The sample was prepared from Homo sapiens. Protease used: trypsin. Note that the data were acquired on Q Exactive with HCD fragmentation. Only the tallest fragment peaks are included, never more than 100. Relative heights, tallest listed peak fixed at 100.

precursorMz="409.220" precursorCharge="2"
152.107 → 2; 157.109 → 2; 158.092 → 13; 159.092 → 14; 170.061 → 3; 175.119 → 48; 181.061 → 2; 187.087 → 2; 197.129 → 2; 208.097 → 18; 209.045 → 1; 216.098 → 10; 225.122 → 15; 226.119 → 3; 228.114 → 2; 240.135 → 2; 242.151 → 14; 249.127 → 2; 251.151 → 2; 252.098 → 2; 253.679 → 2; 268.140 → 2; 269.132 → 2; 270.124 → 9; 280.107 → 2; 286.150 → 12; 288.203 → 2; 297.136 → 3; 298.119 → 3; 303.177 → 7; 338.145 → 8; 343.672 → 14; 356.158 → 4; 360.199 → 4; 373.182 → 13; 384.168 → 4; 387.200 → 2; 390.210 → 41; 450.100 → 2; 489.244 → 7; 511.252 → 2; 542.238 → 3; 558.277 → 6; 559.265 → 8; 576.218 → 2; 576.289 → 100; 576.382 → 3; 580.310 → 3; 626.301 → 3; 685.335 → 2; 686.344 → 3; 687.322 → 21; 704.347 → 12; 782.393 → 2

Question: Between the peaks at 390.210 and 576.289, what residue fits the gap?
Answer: The two peaks differ by 186.079; this matches tryptophan (W), residue mass 186.079.

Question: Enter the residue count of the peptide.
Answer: A total of 7 residues.

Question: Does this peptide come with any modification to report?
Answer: No, none.

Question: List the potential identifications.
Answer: AGLWSQR (0.90)

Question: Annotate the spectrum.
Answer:
m/z 576.289: y4
m/z 175.119: y1
m/z 390.210: y3
m/z 242.151: b3
m/z 159.092: imm. W
m/z 158.092: y1-NH3
m/z 373.182: y3-NH3
m/z 286.150: y2-NH3
m/z 216.098: int SQ
m/z 559.265: y4-NH3
m/z 303.177: y2
m/z 558.277: y4-H2O
m/z 157.109: y1-H2O
m/z 387.200: int LWS

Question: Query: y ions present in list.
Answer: y1, y2, y3 and y4.

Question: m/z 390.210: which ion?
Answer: m/z 390.210, ion y3, the last 3 residues (SQR), charge 1+.

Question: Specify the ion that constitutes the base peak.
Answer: Peak at m/z 576.289, assigned y4: the last 4 residues (WSQR), charge 1+.

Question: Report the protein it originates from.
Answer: E1A-binding protein p400 (EP400, Q96L91), residues 791 to 797.